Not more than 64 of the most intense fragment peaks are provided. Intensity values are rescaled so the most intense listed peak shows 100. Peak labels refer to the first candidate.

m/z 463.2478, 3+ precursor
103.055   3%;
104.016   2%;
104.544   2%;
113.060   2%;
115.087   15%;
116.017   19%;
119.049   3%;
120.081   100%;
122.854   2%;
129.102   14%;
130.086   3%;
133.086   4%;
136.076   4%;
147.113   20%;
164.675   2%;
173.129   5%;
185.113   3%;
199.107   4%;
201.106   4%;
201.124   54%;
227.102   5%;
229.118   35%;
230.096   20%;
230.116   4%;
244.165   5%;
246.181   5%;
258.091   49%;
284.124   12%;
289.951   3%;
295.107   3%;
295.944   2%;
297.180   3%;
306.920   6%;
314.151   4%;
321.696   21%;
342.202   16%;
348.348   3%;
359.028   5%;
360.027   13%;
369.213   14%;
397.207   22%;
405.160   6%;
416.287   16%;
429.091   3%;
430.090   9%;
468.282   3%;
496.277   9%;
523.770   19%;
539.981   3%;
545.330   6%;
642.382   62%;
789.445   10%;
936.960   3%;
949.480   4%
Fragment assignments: 147.113 y1 +K, 246.181 y2 +V, 416.287 y4 +GL, 545.330 y5 +E, 642.382 y6 +P, 321.696 y6++, 789.445 y7 +F, 949.480 y8 +C[+57.0215], 523.770 y9++ +P, 229.118 b2 +DL, 342.202 b3 +L, 129.102 y1-H2O, 130.086 y1-NH3, 201.124 a2, 199.107 int(PE-CO), 227.102 int(PE), 230.096 int(PC[+57.0215]-CO), 258.091 int(PC[+57.0215]), 284.124 int(PEG), 397.207 int(PEGL), 405.160 int(PC[+57.0215]F), 496.277 int(PEGLV), 120.081 imm F
Peptide call: DLLPC[+57.0215]FPEGLVK [99%]
Chemical formula: C64H102N14O18S
Matched intensity: 77%
Protein: RRP12-like protein (RRP12, Q5JTH9)
Location: 313-324
Taxon: Homo sapiens
Residues the ladder does not order: D1-L2, G9-L10

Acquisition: Taxon: Homo sapiens. The sample: material: colorectal tissue, microdissected cells (FFPE); clinical group: cancer. Proteolytic enzyme: trypsin. The peptide ions were fragmented by HCD.